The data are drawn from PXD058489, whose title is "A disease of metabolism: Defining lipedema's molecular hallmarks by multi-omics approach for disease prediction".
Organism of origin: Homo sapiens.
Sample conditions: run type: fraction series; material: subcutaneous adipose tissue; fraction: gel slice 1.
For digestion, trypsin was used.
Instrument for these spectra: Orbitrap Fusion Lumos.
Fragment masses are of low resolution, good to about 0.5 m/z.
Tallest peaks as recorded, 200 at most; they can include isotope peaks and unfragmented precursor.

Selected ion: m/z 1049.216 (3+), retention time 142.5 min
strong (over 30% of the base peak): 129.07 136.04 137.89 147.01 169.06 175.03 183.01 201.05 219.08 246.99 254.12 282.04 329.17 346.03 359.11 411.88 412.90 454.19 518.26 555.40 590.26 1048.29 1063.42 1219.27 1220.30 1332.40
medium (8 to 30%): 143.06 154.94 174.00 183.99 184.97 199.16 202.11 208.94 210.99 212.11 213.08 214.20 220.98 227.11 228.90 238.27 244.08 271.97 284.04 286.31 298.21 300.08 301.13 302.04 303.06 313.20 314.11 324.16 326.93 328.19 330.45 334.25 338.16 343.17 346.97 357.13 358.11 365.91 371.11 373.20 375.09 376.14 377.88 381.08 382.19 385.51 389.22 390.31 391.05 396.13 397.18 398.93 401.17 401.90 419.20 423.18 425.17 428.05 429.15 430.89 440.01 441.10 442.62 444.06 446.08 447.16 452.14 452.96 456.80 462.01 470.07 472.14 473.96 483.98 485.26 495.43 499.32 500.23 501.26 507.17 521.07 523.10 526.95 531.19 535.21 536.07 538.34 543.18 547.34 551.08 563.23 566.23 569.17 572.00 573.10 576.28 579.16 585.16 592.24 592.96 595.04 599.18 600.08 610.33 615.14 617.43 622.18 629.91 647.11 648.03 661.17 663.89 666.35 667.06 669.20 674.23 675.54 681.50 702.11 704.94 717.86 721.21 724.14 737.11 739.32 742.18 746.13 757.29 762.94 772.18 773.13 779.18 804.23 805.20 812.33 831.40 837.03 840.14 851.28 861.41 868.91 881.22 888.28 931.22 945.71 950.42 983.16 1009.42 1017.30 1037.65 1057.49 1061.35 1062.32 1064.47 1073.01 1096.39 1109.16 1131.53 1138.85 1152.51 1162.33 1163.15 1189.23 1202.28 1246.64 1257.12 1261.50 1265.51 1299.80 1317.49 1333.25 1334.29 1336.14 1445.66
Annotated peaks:
- y1, 147.01
- y5, 590.26
- y9, 1063.42
- y10, 1162.33
- y11, 1219.27
- y12, 1332.40
- y13, 1445.66
- b2, 246.99
- b3, 346.03
- b4, 447.16
- b5, 518.26
- b7, 674.23
- y1-H2O, 129.07
- a2, 219.08
- y9+i, 1064.47
- y11+i, 1220.30
- y12+i, 1333.25
Suggested sequence: M(ox)VVTAVGVNSQTGIILTLLGVNEDDEGEKK
Chance of being right: 0.90
Formula: C134H229N35O49S; Calculated monoisotopic mass: 3144.6224 Da; Bond coverage: 12 of 29